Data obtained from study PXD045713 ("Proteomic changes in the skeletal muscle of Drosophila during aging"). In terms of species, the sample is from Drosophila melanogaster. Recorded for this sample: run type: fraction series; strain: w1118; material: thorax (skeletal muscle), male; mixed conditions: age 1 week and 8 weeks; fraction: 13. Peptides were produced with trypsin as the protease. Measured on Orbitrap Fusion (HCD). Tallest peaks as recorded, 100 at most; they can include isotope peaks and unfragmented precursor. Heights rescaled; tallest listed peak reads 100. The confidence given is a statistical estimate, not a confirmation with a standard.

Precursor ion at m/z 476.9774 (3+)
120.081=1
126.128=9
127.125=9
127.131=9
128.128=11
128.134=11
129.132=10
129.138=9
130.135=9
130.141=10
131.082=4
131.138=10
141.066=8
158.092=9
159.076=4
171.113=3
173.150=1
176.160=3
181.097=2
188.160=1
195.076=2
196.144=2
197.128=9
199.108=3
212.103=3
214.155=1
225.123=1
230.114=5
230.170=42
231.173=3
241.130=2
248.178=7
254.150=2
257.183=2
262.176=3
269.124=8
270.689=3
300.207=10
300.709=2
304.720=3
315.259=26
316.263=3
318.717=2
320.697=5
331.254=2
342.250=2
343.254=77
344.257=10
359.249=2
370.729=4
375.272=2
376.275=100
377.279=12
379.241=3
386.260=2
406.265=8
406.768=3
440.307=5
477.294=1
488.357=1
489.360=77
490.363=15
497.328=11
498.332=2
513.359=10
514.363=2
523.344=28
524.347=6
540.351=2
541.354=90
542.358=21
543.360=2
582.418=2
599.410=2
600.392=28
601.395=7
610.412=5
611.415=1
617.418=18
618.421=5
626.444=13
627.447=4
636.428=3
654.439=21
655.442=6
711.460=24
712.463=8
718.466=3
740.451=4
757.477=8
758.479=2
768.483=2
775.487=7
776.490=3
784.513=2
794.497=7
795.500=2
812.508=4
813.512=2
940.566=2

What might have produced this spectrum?
[TMT6plex]-IPTIGTQLK[TMT6plex] [near certain, 99%]

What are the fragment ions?
| m/z | ion |
|---|---|
| 126.128 | reporter |
| 127.125 | reporter |
| 127.131 | reporter |
| 128.128 | reporter |
| 128.134 | reporter |
| 129.132 | reporter |
| 129.138 | reporter |
| 130.135 | reporter |
| 130.141 | reporter |
| 131.082 | int GT-CO |
| 131.138 | reporter |
| 141.066 | int GT-H2O |
| 159.076 | int GT |
| 171.113 | int IG |
| 181.097 | int PT-H2O |
| 199.108 | int PT |
| 212.103 | int TQ-H2O |
| 230.114 | int TQ |
| 230.170 | whole tag |
| 231.173 | whole tag isotope |
| 315.259 | a1+ |
| 316.263 | a1+ isotope |
| 343.254 | b1+ |
| 344.257 | b1+ isotope |
| 359.249 | y1-NH3+ |
| 376.275 | y1+ |
| 377.279 | y1+ isotope |
| 379.241 | y5-H2O++ |
| 440.307 | b2+ |
| 489.360 | y2+ |
| 490.363 | y2+ isotope |
| 513.359 | a3+ |
| 514.363 | a3+ isotope |
| 523.344 | b3-H2O+ |
| 524.347 | b3-H2O+ isotope |
| 541.354 | b3+ |
| 542.358 | b3+ isotope |
| 543.360 | b3+ 2nd isotope |
| 599.410 | y3-H2O+ |
| 600.392 | y3-NH3+ |
| 601.395 | y3-NH3+ isotope |
| 617.418 | y3+ |
| 618.421 | y3+ isotope |
| 626.444 | a4+ |
| 627.447 | a4+ isotope |
| 636.428 | b4-H2O+ |
| 654.439 | b4+ |
| 655.442 | b4+ isotope |
| 711.460 | b5+ |
| 712.463 | b5+ isotope |
| 718.466 | y4+ |
| 757.477 | y5-H2O+ |
| 758.479 | y5-H2O+ isotope |
| 775.487 | y5+ |
| 776.490 | y5+ isotope |
| 784.513 | a6+ |
| 794.497 | b6-H2O+ |
| 795.500 | b6-H2O+ isotope |
| 812.508 | b6+ |
| 813.512 | b6+ isotope |
| 940.566 | b7+ |